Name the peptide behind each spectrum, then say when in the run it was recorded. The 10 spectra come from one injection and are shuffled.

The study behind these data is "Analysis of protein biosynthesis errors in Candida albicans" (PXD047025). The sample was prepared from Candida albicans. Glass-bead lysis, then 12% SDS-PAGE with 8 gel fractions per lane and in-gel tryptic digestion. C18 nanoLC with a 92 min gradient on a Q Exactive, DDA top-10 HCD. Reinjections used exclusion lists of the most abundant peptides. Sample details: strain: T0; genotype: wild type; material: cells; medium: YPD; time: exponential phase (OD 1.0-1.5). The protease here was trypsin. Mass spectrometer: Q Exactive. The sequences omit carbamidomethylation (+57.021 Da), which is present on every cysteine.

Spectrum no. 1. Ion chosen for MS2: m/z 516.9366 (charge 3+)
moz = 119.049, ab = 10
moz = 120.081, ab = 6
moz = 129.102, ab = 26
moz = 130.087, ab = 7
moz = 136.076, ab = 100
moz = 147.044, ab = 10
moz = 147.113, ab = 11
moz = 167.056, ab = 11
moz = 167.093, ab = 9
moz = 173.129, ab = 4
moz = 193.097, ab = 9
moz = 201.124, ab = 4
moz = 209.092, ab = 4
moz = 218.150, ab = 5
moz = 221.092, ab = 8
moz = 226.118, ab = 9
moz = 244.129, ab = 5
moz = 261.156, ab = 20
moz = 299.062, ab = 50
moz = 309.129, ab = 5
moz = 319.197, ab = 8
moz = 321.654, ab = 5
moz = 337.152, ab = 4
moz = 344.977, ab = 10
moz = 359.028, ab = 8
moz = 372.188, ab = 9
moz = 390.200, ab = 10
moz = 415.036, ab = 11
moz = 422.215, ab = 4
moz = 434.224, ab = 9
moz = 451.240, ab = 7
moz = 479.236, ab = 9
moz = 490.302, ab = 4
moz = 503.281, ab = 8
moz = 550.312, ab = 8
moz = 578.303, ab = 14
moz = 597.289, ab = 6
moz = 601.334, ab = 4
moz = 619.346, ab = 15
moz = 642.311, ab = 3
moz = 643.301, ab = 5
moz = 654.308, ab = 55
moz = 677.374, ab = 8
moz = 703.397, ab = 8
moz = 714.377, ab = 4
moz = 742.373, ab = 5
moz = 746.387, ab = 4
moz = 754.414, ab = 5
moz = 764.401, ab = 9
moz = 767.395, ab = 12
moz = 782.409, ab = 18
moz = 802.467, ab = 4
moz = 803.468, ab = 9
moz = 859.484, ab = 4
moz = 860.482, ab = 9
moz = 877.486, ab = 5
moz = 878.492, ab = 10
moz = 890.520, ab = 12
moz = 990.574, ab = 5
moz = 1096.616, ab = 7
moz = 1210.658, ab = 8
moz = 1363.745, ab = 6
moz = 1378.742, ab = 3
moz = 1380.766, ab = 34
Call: KTFIEYLGYDTAK - secure
Fragment annotation:
* 136.076 = imm Y
* 654.308 = y6
* 129.102 = y1-H2O
* 782.409 = b6
* 619.346 = b5
* 767.395 = y7
* 147.113 = y1
* 390.200 = int. FIE
* 434.224 = y4
* 764.401 = b6-H2O
* 319.197 = y3
* 130.087 = y1-NH3
* 597.289 = y5
* 120.081 = imm F
* 218.150 = y2
* 877.486 = b7-H2O
* 754.414 = a6
* 601.334 = b5-H2O
* 490.302 = b4
* 201.124 = y2-NH3
Retention time: 53.8 min

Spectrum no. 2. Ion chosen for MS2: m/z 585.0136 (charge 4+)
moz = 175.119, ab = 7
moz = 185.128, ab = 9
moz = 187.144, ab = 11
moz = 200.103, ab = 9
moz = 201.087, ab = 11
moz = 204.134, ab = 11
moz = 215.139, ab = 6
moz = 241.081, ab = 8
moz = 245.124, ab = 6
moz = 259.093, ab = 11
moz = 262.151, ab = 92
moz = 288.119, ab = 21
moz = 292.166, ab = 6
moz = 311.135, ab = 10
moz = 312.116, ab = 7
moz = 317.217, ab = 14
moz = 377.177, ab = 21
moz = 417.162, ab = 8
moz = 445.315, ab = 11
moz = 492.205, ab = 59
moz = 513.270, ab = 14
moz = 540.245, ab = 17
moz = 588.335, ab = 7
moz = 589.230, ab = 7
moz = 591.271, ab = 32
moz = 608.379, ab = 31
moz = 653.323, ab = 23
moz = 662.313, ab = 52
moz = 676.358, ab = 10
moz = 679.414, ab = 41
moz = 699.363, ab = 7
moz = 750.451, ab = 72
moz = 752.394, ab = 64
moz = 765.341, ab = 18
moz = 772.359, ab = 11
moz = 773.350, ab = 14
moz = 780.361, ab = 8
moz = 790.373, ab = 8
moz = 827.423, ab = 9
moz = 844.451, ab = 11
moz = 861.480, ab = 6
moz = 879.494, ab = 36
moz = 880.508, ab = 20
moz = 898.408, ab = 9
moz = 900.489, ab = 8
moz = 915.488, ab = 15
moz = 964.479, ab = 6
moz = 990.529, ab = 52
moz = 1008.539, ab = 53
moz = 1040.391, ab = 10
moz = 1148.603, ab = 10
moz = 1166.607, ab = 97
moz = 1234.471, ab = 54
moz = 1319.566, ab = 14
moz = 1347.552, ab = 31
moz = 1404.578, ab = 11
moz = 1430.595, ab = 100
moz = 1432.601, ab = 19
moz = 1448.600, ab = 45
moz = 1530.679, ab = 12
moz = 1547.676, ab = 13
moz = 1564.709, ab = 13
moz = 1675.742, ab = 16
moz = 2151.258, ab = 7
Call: KCNFNCSEHGITVQAVDDSR - secure
Fragment annotation:
* 1430.595 = b12-H2O
* 262.151 = y2
* 492.205 = y4
* 1234.471 = b10
* 662.313 = y6
* 1448.600 = b12
* 591.271 = y5
* 1347.552 = b11
* 377.177 = y3
* 765.341 = b13-H2O++
* 1675.742 = b14
* 1319.566 = a11
* 773.350 = y7-NH3
* 1547.676 = b13
* 772.359 = y7-H2O
* 187.144 = int. IT-CO
* 1040.391 = b8
* 200.103 = int. QA
* 790.373 = y7
* 417.162 = int. VDDS
* 589.230 = b9++
* 175.119 = y1
* 245.124 = y2-NH3
* 215.139 = int. IT
Probable co-eluting peptide: IAEAQAQQAQQEALQK/3 at m/z 585.64, with b2 185.128, b5 513.270, y5 588.335, y7 844.451, y8 915.488
Retention time: 31.3 min

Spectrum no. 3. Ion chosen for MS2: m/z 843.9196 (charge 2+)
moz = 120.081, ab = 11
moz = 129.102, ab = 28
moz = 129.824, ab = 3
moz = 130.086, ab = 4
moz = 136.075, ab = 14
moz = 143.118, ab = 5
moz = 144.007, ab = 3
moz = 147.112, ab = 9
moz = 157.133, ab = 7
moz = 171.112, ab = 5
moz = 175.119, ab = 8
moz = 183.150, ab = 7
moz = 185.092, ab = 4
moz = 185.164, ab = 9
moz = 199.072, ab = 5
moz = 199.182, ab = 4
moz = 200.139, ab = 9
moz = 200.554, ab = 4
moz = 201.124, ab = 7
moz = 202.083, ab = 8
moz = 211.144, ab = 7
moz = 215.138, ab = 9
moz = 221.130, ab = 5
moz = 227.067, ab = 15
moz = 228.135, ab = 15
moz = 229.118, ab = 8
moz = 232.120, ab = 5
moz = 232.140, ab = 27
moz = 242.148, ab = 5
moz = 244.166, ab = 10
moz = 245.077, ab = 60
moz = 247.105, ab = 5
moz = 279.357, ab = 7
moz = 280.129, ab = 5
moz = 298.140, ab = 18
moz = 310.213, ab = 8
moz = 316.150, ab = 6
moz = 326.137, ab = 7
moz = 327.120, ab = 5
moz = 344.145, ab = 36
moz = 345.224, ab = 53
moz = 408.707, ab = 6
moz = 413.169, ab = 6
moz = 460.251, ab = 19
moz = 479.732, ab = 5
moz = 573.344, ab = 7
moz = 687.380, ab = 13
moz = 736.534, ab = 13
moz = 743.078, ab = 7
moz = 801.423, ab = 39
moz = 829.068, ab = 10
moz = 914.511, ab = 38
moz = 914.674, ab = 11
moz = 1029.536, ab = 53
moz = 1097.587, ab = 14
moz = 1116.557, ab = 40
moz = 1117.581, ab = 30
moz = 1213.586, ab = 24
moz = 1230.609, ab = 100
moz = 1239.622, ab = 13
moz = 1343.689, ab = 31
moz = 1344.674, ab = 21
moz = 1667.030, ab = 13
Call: EDVINSDLNNLDIGR - secure
Fragment annotation:
* 1230.609 = y11
* 245.077 = b2
* 1029.536 = y9
* 345.224 = y3
* 1116.557 = y10
* 801.423 = y7
* 914.511 = y8
* 344.145 = b3
* 1343.689 = y12
* 232.140 = y2
* 1213.586 = y11-NH3
* 460.251 = y4
* 227.067 = b2-H2O
* 228.135 = int. IN
* 687.380 = y6
* 200.139 = int. IN-CO
* 175.119 = y1
* 229.118 = int. DL
* 202.083 = int. NS
* 201.124 = int. DL-CO
* 573.344 = y5
* 326.137 = b3-H2O
* 316.150 = a3
* 143.118 = int. IG-CO
* 171.112 = int. IG
Retention time: 60.5 min

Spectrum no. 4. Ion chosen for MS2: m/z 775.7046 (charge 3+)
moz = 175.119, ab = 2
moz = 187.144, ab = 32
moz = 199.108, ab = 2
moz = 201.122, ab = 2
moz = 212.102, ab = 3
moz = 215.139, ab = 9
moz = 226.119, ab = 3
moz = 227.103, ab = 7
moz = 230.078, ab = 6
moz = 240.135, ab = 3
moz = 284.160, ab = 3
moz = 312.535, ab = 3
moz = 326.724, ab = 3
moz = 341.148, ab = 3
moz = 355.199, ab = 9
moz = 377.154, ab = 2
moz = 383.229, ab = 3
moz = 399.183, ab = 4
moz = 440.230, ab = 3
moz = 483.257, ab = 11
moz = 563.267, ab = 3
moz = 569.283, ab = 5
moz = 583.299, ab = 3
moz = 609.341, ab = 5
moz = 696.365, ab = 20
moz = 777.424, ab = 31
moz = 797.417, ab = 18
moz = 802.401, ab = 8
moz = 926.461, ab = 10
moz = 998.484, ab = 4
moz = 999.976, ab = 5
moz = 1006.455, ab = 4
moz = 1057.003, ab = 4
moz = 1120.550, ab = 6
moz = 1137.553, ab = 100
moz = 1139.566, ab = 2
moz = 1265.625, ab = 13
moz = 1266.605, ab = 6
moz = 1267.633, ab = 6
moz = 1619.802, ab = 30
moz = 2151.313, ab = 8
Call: TLDNFDPEKQPNETSAVYTR - secure
Fragment annotation:
* 1137.553 = y10
* 187.144 = a2
* 1619.802 = y14
* 696.365 = y6
* 797.417 = y7
* 1265.625 = y11
* 483.257 = int. PEKQ
* 926.461 = y8
* 215.139 = b2
* 355.199 = int. PEK
* 227.103 = int. PE
* 230.078 = int. DN
* 609.341 = y5
* 569.283 = y10++
* 998.484 = y17++
* 212.102 = int. PN
* 341.148 = int. PNE
* 226.119 = int. QP
* 175.119 = y1
* 199.108 = int. PE-CO
Retention time: 43.3 min

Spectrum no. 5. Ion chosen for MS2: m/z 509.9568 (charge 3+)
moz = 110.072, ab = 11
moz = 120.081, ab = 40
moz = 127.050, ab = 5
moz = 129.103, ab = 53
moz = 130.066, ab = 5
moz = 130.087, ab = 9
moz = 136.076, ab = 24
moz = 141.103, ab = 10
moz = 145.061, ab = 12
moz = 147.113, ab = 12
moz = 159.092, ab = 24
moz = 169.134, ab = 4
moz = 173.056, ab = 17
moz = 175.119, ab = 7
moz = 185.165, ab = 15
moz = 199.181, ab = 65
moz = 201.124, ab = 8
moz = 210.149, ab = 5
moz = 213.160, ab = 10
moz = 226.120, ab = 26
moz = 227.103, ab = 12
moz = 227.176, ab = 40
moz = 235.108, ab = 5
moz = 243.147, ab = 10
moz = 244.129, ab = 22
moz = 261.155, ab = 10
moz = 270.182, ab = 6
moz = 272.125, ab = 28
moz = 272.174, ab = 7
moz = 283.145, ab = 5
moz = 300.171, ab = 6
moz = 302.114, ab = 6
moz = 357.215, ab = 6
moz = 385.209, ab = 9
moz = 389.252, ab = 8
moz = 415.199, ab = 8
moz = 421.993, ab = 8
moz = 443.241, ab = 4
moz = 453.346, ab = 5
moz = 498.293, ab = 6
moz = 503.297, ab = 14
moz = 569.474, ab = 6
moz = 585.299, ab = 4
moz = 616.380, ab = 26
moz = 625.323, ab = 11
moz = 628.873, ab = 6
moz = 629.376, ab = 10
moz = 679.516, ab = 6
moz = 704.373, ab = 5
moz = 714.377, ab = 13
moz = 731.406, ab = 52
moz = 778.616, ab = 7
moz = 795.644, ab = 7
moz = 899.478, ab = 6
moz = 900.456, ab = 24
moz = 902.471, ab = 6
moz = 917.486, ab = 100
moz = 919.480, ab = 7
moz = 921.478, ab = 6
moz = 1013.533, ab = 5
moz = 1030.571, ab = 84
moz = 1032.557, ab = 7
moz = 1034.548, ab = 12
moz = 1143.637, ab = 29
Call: DGVIILWDLNKNK - secure
Fragment annotation:
* 917.486 = y7
* 1030.571 = y8
* 199.181 = int. II-CO
* 129.103 = y1-H2O
* 731.406 = y6
* 227.176 = int. II
* 272.125 = b3
* 616.380 = y5
* 900.456 = y7-NH3
* 159.092 = imm W
* 244.129 = a3
* 173.056 = b2
* 185.165 = int. VI-CO
* 503.297 = y4
* 714.377 = y6-NH3
* 147.113 = y1
* 145.061 = a2
* 261.155 = y2
* 243.147 = y2-H2O
* 213.160 = int. VI
* 385.209 = b4
* 130.087 = y1-NH3
* 389.252 = y3
* 415.199 = int. LWD
* 272.174 = int. LW-CO
* 498.293 = b5
* 300.171 = int. LW
* 302.114 = int. WD
* 628.873 = y10++
* 270.182 = int. GVI
* 357.215 = a4
* 899.478 = y7-H2O
Retention time: 68.3 min

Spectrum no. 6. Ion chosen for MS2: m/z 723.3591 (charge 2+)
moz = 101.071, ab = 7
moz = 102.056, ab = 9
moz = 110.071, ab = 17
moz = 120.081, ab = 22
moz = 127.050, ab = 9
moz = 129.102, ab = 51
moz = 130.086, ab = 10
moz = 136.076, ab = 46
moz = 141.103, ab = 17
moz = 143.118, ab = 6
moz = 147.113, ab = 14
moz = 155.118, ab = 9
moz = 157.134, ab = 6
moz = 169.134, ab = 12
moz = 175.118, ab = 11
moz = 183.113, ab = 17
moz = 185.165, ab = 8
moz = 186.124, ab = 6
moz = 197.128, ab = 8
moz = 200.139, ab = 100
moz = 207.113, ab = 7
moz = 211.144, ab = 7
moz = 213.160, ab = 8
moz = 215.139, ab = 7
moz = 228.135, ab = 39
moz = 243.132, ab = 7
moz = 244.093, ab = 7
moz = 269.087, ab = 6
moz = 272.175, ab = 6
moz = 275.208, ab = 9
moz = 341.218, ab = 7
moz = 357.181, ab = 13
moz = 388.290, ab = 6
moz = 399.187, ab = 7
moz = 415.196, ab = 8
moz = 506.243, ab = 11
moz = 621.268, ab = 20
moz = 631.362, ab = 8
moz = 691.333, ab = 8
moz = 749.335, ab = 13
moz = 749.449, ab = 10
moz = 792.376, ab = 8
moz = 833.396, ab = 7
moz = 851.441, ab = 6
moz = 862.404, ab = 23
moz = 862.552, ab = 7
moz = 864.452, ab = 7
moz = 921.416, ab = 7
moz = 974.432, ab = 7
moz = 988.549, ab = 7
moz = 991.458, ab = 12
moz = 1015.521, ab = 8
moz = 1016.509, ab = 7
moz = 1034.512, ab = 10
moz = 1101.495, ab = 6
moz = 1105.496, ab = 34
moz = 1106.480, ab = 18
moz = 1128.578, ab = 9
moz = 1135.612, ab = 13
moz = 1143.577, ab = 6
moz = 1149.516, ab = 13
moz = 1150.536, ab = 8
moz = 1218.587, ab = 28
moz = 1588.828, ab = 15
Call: NILNELQDETEK - secure
Fragment annotation:
* 200.139 = a2
* 129.102 = y1-H2O
* 228.135 = b2
* 1105.496 = y9
* 1218.587 = y10
* 862.404 = y7
* 621.268 = y5
* 147.113 = y1
* 749.335 = y6
* 991.458 = y8
* 506.243 = y4
* 130.086 = y1-NH3
* 102.056 = imm E
* 101.071 = imm Q
* 974.432 = y8-NH3
* 341.218 = b3
Retention time: 55.9 min

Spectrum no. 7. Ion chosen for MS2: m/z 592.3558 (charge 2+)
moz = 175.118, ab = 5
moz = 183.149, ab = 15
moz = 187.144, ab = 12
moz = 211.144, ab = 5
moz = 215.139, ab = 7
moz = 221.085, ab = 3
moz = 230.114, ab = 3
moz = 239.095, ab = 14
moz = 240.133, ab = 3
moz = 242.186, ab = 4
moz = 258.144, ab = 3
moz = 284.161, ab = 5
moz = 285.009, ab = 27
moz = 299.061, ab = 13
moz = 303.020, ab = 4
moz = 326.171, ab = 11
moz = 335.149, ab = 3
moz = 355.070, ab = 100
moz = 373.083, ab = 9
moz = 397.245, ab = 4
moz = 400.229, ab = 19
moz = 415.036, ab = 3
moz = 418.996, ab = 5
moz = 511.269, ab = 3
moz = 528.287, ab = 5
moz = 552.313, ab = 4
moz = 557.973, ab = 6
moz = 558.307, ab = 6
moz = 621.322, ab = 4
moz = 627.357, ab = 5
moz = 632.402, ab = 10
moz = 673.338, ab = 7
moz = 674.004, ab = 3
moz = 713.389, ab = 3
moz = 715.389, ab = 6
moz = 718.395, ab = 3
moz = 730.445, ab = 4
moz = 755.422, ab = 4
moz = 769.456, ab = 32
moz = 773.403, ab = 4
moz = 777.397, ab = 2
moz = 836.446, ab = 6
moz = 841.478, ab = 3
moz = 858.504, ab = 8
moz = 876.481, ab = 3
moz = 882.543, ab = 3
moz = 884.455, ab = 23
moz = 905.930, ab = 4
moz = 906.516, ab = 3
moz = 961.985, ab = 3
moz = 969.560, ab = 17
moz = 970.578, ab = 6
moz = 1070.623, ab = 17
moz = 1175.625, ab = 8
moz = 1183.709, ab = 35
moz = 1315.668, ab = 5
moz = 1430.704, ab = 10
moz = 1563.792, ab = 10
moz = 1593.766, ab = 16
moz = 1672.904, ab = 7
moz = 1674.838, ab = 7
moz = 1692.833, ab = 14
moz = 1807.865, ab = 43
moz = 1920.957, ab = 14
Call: ITSIHAITSLK - secure
Fragment annotation:
* 1183.709 = precursor
* 769.456 = y7
* 969.560 = y9
* 1070.623 = y10
* 187.144 = a2
* 632.402 = y6
* 215.139 = b2
* 284.161 = b3-H2O
* 242.186 = y2-H2O
* 397.245 = b4-H2O
* 552.313 = b5
* 882.543 = y8
* 906.516 = b9-H2O
Retention time: 34.1 min

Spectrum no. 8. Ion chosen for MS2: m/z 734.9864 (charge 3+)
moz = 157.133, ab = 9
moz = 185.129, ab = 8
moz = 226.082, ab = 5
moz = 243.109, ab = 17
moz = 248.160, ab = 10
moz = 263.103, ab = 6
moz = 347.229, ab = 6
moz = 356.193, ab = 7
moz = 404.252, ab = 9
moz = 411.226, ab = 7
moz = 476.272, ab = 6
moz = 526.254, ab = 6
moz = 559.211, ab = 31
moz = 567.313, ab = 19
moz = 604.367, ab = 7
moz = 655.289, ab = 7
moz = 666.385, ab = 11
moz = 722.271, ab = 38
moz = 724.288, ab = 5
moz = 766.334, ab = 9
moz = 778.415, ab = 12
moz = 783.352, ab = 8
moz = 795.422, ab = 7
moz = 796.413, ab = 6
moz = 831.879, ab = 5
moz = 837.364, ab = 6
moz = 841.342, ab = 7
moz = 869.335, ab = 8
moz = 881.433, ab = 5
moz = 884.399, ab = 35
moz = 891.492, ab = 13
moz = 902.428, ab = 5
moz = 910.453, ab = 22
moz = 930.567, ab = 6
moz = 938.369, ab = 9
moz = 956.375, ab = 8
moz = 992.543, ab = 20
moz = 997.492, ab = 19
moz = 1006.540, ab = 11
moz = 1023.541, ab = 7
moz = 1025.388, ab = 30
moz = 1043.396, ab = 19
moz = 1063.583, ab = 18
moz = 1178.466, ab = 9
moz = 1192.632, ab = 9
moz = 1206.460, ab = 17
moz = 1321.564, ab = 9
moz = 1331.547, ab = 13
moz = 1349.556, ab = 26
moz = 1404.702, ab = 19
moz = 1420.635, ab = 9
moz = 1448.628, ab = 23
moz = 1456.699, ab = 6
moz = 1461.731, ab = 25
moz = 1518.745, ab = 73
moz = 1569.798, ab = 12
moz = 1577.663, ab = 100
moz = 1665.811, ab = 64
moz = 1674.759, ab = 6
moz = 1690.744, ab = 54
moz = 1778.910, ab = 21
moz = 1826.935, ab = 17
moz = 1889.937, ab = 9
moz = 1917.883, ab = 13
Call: RGDDDYFSSYLTQEDYTK - secure
Fragment annotation:
* 722.271 = b6
* 884.399 = y7
* 559.211 = b5
* 1025.388 = b9-H2O
* 997.492 = y8
* 1043.396 = b9
* 1206.460 = b10
* 248.160 = y2
* 766.334 = y6-NH3
* 938.369 = b8-H2O
* 783.352 = y6
* 869.335 = b7
* 956.375 = b8
* 841.342 = a7
* 655.289 = y5
* 411.226 = y3
* 526.254 = y4
Probable co-eluting peptide: MREEYQSNSSHVELINLDEVYGVTK/4 at m/z 735.86, with y3 347.229, y4 404.252, y5 567.313, y6 666.385, y7 795.422, y8 910.453, y9 1023.541, b11 1349.556, b12 1448.628, b13 1577.663, b14 1690.744, b16 1917.883
Retention time: 57.5 min

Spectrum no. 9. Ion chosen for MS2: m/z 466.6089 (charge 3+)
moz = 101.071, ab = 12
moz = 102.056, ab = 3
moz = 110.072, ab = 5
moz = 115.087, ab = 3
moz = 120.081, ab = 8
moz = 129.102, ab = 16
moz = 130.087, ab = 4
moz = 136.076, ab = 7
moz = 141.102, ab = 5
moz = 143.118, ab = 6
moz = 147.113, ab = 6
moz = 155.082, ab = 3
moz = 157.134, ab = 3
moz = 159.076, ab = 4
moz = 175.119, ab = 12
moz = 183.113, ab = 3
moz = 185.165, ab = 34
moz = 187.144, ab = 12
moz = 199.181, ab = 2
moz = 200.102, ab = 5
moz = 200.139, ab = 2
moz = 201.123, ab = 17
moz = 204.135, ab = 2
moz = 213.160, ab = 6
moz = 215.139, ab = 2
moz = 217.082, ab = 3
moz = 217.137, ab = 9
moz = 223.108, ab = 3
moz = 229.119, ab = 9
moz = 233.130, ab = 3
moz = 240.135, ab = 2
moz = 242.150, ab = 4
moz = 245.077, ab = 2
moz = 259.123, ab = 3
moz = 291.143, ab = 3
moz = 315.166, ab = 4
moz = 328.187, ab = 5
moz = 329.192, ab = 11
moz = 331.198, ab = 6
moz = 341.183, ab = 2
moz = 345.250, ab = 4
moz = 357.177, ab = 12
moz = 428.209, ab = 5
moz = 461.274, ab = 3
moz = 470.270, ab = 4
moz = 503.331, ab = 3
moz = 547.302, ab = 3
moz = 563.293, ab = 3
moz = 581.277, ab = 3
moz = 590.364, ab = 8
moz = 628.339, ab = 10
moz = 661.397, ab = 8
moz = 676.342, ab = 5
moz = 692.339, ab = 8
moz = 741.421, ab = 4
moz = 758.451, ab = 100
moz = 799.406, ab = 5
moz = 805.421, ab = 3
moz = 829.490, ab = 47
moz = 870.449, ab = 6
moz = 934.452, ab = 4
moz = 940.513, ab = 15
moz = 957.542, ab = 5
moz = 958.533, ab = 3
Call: VIDLQAPASTVKR - secure
Fragment annotation:
* 758.451 = y7
* 829.490 = y8
* 185.165 = a2
* 201.123 = int. TV
* 940.513 = y9-NH3
* 175.119 = y1
* 357.177 = int. DLQ
* 101.071 = imm Q
* 229.119 = int. ID
* 661.397 = y6
* 590.364 = y5
* 213.160 = b2
* 328.187 = b3
* 957.542 = y9
* 200.102 = int. QA
* 159.076 = int. AS
* 741.421 = y7-NH3
* 242.150 = int. LQ
* 470.270 = y9-H2O++
* 503.331 = y4
* 183.113 = int. TV-H2O
* 240.135 = int. APA
Retention time: 31.7 min

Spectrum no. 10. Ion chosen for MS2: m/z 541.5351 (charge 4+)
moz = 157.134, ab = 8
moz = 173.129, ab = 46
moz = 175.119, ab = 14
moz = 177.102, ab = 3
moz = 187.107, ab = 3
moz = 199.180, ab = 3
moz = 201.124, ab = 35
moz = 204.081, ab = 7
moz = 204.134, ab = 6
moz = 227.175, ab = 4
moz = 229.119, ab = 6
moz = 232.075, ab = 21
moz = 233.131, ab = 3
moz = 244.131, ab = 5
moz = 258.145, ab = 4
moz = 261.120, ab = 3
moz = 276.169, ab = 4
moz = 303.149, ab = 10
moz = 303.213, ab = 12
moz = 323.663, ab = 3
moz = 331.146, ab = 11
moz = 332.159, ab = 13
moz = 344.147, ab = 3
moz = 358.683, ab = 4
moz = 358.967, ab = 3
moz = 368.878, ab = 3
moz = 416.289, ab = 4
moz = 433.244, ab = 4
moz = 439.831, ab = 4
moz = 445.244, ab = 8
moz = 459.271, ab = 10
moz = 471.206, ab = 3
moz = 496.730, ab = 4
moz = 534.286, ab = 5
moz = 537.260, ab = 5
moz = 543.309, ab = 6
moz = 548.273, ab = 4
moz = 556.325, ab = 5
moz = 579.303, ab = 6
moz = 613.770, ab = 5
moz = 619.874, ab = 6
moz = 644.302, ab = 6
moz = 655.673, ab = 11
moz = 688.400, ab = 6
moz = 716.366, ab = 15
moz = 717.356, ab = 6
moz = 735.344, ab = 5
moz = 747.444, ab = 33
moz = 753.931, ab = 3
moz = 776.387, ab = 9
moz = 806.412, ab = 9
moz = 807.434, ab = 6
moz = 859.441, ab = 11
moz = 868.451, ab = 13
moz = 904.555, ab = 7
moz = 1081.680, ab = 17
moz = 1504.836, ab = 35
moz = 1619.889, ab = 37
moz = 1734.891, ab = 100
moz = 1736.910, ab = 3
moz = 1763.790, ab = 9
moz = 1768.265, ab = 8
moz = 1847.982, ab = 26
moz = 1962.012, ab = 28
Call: SIDIDDEHKLRVFYEKR - secure
Fragment annotation:
* 1734.891 = y13
* 173.129 = a2
* 1619.889 = y12
* 1504.836 = y11
* 201.124 = b2
* 1847.982 = y14
* 175.119 = y1
* 303.213 = y2
* 859.441 = y13-NH3++
* 459.271 = y10+++
* 776.387 = b13-NH3++
* 229.119 = int. ID
* 619.874 = y9++
* 688.400 = y10++
* 258.145 = int. EK
* 344.147 = int. DID
Retention time: 38.5 min